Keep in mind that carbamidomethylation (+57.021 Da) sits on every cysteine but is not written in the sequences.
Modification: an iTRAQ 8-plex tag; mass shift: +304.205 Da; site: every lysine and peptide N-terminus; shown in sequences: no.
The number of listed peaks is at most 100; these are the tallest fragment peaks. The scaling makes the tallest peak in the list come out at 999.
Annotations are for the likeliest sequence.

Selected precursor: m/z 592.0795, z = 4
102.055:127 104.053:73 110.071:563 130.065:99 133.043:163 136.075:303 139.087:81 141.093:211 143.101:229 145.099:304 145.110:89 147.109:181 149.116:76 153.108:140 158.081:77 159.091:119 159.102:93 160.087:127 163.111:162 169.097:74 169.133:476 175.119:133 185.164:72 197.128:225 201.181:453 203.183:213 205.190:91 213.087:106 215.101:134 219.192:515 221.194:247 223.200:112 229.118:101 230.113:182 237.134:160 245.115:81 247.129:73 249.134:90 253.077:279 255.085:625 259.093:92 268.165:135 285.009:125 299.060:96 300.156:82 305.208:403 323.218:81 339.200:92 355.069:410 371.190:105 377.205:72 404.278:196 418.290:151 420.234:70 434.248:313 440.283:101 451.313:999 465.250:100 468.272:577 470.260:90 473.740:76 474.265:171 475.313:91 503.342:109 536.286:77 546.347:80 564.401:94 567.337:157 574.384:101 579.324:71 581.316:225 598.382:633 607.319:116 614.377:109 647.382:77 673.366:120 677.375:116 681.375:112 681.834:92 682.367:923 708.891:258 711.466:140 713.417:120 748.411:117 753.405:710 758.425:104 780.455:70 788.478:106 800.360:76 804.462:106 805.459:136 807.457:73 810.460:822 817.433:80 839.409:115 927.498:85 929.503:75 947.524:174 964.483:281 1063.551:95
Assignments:
ion	m/z
y1	451.313
y2	598.382
y3	713.417
y4	810.460
y5	947.524
y5^2	474.265
y7^2	581.316
y9^2	673.366
y10^2	708.891
y11^2	758.425
b1	468.272
b2	567.337
b3	682.367
b4	753.405
y5-H2O	929.503
y5-H2O^2	465.250
a1	440.283
int APV	268.165
int AID	300.156
int APVA	339.200
int AAID	371.190
immonium H	110.071
immonium Y	136.075
First choice: YVDAPVAAIDVHPDFK 99%
Elemental formula: C96[13C]14H169N25[15N]2O30; Theoretical neutral mass: 2364.2939 Da; Bonds covered: 13 of 15; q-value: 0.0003; Observed mass: 2364.289 Da

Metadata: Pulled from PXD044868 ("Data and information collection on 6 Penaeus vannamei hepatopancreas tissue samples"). Material from Penaeus vannamei was analysed. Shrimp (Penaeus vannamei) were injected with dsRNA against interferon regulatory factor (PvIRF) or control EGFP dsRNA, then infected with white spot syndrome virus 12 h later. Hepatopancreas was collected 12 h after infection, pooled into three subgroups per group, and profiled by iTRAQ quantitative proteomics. Experimental condition: material: hepatopancreas; treatment: white spot syndrome virus infection; time: 12 h post infection. Digestion of the proteins employed trypsin. MS/MS acquired on Q Exactive HF.